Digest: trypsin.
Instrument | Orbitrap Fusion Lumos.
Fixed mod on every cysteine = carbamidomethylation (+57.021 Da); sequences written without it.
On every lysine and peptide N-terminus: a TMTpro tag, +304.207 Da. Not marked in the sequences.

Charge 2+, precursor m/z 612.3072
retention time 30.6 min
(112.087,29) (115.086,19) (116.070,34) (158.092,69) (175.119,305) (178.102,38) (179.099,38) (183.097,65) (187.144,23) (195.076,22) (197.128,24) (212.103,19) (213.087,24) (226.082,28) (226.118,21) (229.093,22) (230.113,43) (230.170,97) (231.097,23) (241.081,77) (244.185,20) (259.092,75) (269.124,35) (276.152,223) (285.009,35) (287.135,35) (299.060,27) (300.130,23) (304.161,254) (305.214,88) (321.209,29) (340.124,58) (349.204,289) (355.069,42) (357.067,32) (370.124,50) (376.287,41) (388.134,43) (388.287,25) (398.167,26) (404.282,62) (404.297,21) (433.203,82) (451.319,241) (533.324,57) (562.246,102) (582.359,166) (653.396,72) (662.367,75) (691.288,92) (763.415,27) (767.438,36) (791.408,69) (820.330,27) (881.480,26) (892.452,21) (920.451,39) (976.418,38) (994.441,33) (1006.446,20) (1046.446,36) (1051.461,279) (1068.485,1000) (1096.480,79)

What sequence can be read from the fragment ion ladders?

Given a precursor m/z of 612.3072 and a charge of 2+, the neutral mass equals 1222.600 Da.

The y ladder begins at 19.018 (water plus a proton) and is read from the C-terminus:
y1 175.119: +156.101 = R
y2 304.161: +129.042 = E
y3 433.203: +129.042 = E
y4 562.246: +129.043 = E
y5 691.288: +129.042 = E
y6 820.330: +129.042 = E
Beyond the last y ion, up to the whole peptide (MH+): 403.28 = V with the terminal +304.21

b ions read from the N-terminal end; the starting point is a proton (1.007):
b1 404.282: +403.275 = V with the terminal +304.21
b2 533.324: +129.042 = E
b3 662.367: +129.043 = E
b4 791.408: +129.041 = E
b5 920.451: +129.043 = E
Final b -> MH+ less water: 285.15 = possibly E + R, or V + W

Match = VEEEEER, mass (calc.) = 1222.600 Da.

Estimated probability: 0.99
Peaks accounted for: y1 (175.12), y2 (304.16), y3 (433.20), y4 (562.25), y5 (691.29), y6 (820.33), b1 (404.28), b2 (533.32), b3 (662.37), b4 (791.41), b5 (920.45), y1-NH3 (158.09), y2-NH3 (287.14), a1 (376.29), a4 (763.42), a5 (892.45), internal EEE-H2O (370.12), internal EEE (388.13), Imm-R-NH3 (112.09), cleaved tag (305.21)